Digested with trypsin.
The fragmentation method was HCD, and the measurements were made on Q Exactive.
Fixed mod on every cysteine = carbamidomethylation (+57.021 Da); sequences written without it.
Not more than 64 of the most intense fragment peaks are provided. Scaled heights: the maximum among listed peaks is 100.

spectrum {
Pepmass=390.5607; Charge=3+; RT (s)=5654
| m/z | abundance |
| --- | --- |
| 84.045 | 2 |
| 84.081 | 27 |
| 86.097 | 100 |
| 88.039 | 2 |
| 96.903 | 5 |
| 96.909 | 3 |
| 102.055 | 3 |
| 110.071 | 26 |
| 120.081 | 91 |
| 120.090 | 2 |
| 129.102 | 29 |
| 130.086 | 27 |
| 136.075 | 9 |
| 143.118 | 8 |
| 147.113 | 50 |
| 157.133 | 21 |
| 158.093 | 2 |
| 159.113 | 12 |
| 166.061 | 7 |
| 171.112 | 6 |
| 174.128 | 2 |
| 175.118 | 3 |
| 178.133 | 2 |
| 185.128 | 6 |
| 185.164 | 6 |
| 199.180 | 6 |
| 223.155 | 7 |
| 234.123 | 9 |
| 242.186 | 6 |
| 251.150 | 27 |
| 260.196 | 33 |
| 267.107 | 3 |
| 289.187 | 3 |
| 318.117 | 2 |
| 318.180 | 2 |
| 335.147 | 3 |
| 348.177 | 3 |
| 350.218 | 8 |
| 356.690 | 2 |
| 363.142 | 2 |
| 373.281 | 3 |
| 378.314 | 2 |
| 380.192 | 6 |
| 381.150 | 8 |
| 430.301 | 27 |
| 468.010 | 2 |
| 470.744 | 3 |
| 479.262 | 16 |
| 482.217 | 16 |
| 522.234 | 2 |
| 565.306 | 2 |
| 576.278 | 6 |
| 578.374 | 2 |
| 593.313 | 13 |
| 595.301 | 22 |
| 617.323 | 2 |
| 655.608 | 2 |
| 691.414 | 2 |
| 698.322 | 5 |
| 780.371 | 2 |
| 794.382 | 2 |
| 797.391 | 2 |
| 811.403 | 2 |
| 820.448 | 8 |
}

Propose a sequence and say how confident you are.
{"VLHENFGIIK": "99%"}

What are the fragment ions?
E-H2O immonium = 84.05; K-NH3 immonium = 84.08; L/I immonium = 86.10; E immonium = 102.06; H immonium = 110.07; F immonium = 120.08; y1-H2O+ = 129.10; y1-NH3+ = 130.09; int GI-CO = 143.12; y1+ = 147.11; int GI = 171.11; a2+ = 185.16; int LH-CO = 223.16; y2-H2O+ = 242.19; int LH = 251.15; y2+ = 260.20; int HE = 267.11; y5++ = 289.19; int FGI = 318.18; b3+ = 350.22; int HEN-H2O = 363.14; y3+ = 373.28; int LHE = 380.19; int HEN = 381.15; y4+ = 430.30; y8-NH3++ = 470.74; b4+ = 479.26; b5-NH3+ = 576.28; y6+ = 691.41; b7-NH3+ = 780.37; b7+ = 797.39; y7+ = 820.45

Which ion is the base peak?
At m/z 86.097 the ion is L/I immonium, which denotes the immonium ion of leucine or isoleucine.

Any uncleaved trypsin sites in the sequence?
Missed cleavages: none.

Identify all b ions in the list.
b3, b4 and b7.